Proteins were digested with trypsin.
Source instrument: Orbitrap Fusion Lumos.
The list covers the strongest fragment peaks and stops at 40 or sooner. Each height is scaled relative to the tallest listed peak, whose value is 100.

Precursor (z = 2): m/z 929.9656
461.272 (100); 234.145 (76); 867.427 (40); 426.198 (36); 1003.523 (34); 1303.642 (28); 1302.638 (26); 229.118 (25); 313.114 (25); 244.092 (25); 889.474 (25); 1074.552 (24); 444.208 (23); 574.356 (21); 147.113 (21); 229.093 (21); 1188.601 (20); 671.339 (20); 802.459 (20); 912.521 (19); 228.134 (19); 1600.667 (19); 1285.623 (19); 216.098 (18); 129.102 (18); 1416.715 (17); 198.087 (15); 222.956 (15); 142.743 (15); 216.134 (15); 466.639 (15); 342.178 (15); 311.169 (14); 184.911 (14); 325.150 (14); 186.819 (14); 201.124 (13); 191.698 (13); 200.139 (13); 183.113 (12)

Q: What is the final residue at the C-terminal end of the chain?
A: K (lysine).

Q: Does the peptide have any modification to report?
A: No.

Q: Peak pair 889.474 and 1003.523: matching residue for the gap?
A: Spacing 114.049 -> asparagine (N), residue mass 114.043.

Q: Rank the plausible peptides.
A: LDQSLNNANSNNINISK [99%]

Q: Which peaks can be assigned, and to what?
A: {"129.102": "y1-H2O", "147.113": "y1", "198.087": "QS-H2O internal", "200.139": "LN-CO internal", "201.124": "a2", "216.098": "QS internal", "216.134": "y2-H2O", "228.134": "LN internal", "229.093": "NN internal", "229.118": "b2", "234.145": "y2", "244.092": "DQ internal", "342.178": "LNN internal", "426.198": "b4-H2O", "444.208": "b4", "461.272": "y4", "574.356": "y5", "671.339": "b6", "889.474": "y8", "1003.523": "y9", "1074.552": "y10", "1188.601": "y11", "1285.623": "y12-NH3", "1302.638": "y12", "1303.642": "y12 M+1"}